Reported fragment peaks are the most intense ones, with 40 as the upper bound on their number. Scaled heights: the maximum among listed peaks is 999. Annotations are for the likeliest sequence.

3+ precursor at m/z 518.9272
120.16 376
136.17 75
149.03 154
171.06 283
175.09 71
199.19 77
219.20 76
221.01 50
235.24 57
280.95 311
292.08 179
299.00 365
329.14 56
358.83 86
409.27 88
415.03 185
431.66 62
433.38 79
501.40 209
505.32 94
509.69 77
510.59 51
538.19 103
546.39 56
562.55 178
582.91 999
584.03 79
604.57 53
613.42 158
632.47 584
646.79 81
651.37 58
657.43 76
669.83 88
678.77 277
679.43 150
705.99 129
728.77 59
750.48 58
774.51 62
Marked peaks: Imm-F = 120.16, Imm-Y = 136.17, y1 = 175.09, b3 = 292.08, y9++ = 501.40, y10++ = 582.91, y11++ = 632.47, y12++ = 705.99, y7 = 774.51
Matches:
1. SGFVYARPDNATTR - 0.99
Modifications: none
Formula: C67H103N21O22
Calculated monoisotopic mass: 1553.7587 Da
Intensity explained: 43%
Backbone bonds with an ion: 6 of 13
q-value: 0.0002
Order taken from the database: S1-G2, A6-R7, P8-T13

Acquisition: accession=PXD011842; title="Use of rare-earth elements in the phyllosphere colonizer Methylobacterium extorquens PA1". organism=Methylorubrum extorquens PA1. The protease here was trypsin. Instrument: Orbitrap Fusion; fragmentation: HCD. Fragment tolerance: 0.5 m/z.